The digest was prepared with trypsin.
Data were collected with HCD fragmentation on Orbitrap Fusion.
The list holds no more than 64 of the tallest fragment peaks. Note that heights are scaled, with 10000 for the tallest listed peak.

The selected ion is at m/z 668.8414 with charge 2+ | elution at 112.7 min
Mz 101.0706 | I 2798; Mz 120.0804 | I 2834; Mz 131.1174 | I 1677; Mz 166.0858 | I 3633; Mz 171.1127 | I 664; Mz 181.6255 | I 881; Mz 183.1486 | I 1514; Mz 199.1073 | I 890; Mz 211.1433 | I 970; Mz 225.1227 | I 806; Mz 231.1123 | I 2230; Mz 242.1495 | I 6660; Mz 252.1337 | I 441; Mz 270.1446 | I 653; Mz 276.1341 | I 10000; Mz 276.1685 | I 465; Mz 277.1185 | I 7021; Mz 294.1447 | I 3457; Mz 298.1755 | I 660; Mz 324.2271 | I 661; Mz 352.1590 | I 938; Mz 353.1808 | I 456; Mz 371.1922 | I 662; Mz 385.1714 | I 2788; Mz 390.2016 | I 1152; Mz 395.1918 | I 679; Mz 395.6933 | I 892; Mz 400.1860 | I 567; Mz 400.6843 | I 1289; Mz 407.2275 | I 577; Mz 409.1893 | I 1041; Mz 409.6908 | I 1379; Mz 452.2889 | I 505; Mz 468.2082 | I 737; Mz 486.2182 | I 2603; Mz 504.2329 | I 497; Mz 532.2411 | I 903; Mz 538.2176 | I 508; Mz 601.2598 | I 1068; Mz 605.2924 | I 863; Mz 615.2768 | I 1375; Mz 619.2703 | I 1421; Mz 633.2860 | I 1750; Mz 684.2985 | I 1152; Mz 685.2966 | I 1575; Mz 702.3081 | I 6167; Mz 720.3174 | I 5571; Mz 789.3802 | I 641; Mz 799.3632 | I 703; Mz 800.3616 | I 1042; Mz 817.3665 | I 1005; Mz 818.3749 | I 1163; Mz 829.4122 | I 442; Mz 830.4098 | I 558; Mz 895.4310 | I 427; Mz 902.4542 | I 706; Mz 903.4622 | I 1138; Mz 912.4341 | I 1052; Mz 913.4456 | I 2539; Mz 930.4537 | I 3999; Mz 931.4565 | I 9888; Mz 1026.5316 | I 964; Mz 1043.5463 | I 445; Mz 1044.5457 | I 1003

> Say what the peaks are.
imm Q at 101.07 | imm F at 120.08 | y1 at 166.09 | a2 at 171.11 | internal PI-CO at 183.15 | b2 at 199.11 | internal PI at 211.14 | internal LQ at 242.15 | internal PTA-H2O at 252.13 | internal PTA at 270.14 | y2-H2O at 276.13 | y2-NH3 at 277.12 | y2 at 294.14 | internal SPI at 298.18 | internal PIL at 324.23 | b4-H2O at 353.18 | b4 at 371.19 | internal PTAD at 385.17 | y3-NH3 at 390.20 | y3 at 407.23 | internal PILQ at 452.29 | b5-H2O at 468.21 | b5 at 486.22 | internal PTADF at 532.24 | a6 at 605.29 | b6-H2O at 615.28 | internal PTADFS at 619.27 | b6 at 633.29 | b7-H2O at 702.31 | b7 at 720.32 | a8 at 789.38 | b8-H2O at 799.36 | b8 at 817.37 | a9 at 902.45 | b9 at 930.45 | b10 at 1043.55

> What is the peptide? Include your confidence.
TPTADFSPILQF (0.98)

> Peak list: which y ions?
y1, y2 and y3.